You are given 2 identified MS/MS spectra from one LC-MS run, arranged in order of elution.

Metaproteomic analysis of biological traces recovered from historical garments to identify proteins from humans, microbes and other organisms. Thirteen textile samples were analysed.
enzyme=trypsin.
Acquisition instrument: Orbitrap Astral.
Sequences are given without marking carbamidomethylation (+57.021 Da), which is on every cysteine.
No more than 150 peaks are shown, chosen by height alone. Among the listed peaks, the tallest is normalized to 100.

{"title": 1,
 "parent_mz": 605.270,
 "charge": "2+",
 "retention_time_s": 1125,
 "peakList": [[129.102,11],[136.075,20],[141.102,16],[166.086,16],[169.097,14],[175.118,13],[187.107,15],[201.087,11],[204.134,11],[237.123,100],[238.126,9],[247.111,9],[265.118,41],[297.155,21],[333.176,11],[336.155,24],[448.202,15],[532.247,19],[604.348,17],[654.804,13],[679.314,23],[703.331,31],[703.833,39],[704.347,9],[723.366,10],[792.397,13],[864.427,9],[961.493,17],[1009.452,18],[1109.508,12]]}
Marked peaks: 175.118 = y1 +R, 532.247 = y5, 679.314 = y6 +F, 792.397 = y7 +L, 1009.452 = y9 +GC, 201.087 = b2 +AE
Proposed peptides:
1. AEGCLFGNGER, 95%
Modifications: only the fixed ones; Calculated monoisotopic mass: 1208.5244 Da
Apparently also in the isolation window: TYAAPAQGDDVFKDEGK/3 at m/z 604.62, with 204.134 = y2, 265.118 = b2, 333.176 = y3, 336.155 = b3, 448.202 = y4, 723.366 = y6, 1109.508 = y10

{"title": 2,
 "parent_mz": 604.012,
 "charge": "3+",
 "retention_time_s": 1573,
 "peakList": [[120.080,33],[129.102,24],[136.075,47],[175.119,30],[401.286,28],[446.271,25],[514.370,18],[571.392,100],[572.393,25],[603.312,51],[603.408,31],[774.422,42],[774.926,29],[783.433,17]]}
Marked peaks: 175.119 = y1 +R, 401.286 = y3 +LL, 514.370 = y4 +L, 571.392 = y5 +G, 783.433 = b7, 572.393 = y5+i
Proposed peptides:
1. KILDQGQAGDNVGLLLR, 90%
Modifications: none; Calculated monoisotopic mass: 1809.0108 Da